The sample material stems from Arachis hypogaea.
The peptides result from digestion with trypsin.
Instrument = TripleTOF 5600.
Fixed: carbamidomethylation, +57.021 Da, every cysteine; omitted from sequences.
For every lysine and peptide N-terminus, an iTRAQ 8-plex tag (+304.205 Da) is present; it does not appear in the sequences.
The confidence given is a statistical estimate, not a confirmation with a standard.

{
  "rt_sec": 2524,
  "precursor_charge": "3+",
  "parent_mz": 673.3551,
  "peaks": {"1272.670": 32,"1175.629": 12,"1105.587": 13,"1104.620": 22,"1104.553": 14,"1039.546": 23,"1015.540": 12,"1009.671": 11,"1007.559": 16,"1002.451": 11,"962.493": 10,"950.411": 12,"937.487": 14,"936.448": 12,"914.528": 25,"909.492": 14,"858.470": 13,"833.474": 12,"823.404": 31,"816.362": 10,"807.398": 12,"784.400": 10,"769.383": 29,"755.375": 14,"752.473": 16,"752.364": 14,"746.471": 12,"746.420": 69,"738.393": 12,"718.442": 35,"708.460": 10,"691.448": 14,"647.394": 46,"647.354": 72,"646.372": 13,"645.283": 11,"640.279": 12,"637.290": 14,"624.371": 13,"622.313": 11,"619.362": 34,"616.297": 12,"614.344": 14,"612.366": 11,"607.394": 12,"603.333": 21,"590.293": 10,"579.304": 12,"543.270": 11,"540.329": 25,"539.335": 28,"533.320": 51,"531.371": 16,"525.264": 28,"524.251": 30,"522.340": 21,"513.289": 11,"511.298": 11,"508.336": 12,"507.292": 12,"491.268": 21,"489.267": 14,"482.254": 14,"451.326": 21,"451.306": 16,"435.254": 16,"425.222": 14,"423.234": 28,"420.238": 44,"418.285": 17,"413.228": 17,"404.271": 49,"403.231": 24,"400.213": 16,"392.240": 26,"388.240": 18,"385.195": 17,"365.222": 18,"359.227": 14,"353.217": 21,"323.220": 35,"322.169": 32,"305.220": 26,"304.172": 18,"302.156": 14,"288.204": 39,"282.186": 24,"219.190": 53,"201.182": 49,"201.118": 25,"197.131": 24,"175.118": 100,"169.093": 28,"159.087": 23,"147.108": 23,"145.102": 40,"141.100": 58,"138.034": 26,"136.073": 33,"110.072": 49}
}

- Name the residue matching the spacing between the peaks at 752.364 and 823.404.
  Here the gap is 71.040, a match for alanine (A) with its residue mass of 71.037.

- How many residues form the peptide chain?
  15 residues long.

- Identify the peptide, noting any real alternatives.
  VENVPAPAIAIDYWR
Assignment confidence: confident, 99%
Also possible: n/a

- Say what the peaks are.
  136.07 (imm(Y)), 175.12 (y1), 404.27 (b1), 524.25 (y3), 533.32 (b2), 579.30 (y10-H2O^2+), 619.36 (a3), 647.35 (b3), 746.42 (b4), 752.36 (y5), 823.40 (y6), 914.53 (b6), 1175.63 (y10), 1272.67 (y11)

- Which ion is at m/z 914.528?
  m/z: 914.528 | Ion: b6 | Description: the first 6 residues (VENVPA), charge 1+

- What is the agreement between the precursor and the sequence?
  m/z (calc) = 673.3719; error = -25.0 ppm.

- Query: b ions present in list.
  b1, b2, b3, b4 and b6.